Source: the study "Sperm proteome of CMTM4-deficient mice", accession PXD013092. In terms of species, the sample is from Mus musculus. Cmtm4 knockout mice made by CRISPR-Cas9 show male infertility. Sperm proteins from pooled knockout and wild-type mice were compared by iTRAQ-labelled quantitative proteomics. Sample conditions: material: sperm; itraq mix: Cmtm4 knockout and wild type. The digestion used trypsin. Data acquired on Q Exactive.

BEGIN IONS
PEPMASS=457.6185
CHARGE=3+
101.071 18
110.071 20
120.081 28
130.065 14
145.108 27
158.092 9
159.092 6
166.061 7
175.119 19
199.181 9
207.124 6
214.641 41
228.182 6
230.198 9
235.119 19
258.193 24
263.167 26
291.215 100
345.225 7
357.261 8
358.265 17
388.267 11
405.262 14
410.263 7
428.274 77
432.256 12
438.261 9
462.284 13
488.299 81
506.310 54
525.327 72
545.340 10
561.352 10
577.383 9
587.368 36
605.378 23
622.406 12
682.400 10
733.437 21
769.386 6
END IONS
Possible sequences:
  [+144.1021]-LFTVQIPHK[+144.1021] (0.99)
Chemical formula: C60[13C]6H107N15[15N]2O14 | Calculated monoisotopic mass: 1369.8325 Da | Precursor error: +0.8 ppm | Cleavages seen: 8 of 8 | From protein: Guanine nucleotide-exchange factor SEC12 (Preb, Q9WUQ2) | Protein's organism: Mus musculus | Observed mass: 1369.834 Da | Order not fixed by the main ion series: none
Matched peaks: 101.071 is imm Q, 110.071 is imm H, 120.081 is imm F, 145.108 is whole tag, 207.124 is internal PH-CO, 214.641 is y2²⁺, 230.198 is a1, 235.119 is internal PH, 258.193 is b1, 263.167 is y3²⁺, 291.215 is y1, 405.262 is b2, 410.263 is y2-H2O, 428.274 is y2, 488.299 is b3-H2O, 506.310 is b3, 525.327 is y3, 577.383 is a4, 587.368 is b4-H2O, 605.378 is b4, 733.437 is b5